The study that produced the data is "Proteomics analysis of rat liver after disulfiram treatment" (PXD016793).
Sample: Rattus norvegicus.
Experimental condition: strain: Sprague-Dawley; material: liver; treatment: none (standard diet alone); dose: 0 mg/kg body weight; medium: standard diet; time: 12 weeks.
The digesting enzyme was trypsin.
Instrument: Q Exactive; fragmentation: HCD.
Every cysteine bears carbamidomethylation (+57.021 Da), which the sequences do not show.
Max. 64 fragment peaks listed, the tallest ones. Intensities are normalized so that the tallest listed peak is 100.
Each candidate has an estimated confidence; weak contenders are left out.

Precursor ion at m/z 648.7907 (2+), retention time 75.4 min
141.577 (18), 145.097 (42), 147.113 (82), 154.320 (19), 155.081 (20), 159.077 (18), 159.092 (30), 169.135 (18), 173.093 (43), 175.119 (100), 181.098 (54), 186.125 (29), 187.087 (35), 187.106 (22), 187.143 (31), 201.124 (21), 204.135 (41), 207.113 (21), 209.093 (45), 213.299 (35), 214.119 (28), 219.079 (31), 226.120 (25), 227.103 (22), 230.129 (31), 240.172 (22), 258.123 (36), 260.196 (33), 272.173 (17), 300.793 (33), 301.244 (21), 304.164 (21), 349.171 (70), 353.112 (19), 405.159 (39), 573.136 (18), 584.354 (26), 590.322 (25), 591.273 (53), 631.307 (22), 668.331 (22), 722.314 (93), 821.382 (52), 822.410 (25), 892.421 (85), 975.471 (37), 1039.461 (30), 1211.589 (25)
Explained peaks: y1 +R 175.119, y2 +E 304.164, y5 +SEA 591.273, y6 +M 722.314, y7 +V 821.382, y8 +A 892.421, y9 +M(ox) 1039.461, b2 +AW 258.123, b3 +M(ox) 405.159, a2 230.129, imm W 159.092
Top hit: AWM(ox)AVMSEAER
Match confidence: 99%
PTMs: oxidation on M3
Elemental formula: C54H85N15O18S2
Calculated mass: 1295.5638 Da
Error: +2.3 ppm
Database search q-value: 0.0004
Protein: Protein kinase C and casein kinase substrate in neurons 2 protein (Pacsin2, Q9QY17)
Position in protein: 82-92
Protein's organism: Rattus norvegicus